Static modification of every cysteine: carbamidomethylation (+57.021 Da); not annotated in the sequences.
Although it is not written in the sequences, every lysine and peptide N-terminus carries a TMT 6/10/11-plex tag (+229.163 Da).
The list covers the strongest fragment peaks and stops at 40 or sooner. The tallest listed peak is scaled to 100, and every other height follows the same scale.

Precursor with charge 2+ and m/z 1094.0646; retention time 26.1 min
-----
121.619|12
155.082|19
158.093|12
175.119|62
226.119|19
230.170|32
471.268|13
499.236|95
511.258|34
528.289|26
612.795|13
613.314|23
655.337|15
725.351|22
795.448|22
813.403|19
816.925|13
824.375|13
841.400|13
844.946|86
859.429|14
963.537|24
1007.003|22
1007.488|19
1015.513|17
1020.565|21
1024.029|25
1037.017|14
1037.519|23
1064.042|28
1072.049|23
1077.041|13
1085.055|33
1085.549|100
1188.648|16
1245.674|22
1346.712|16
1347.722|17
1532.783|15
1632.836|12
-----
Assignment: N(-17.03)GDRGETGPAGPAGPIGPAGAR
Est. probability: 70%
Lower-ranked matches: none of these, 30%
Assignments: int. GP (155.082), y1-17 (158.093), y1 (175.119), int. GPA (226.119), whole tag (230.170), y5 (471.268), b3 (499.236), y6-17 (511.258), y6 (528.289), b11^2 (612.795), b4 (655.337), b14^2 (725.351), y9 (795.448), a6 (813.403), b6-17 (824.375), b6 (841.400), y19^2 (844.946), y11 (963.537), b21^2 (1007.003), y12 (1020.565), parent-18^2 (1085.055), parent-17^2 (1085.549), y14 (1188.648), y15 (1245.674), y16 (1346.712), y16 M+1 (1347.722), y18 (1532.783)

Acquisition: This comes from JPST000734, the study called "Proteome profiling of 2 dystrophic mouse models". The origin of the sample is Mus musculus. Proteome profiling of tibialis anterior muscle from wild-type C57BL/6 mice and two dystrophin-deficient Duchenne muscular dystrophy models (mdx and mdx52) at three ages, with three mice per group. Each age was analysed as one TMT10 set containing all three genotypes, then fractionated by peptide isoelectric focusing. Recorded for this sample: strain: C57BL/6 background; material: tibialis anterior muscle; health: mixed: healthy and Duchenne muscular dystrophy models; time: 16 weeks of age; multiplexed genotypes: wild type, mdx, mdx52 (3 mice each); fraction: IEF fraction 45. Digest: trypsin. Instrument: Q Exactive, HCD.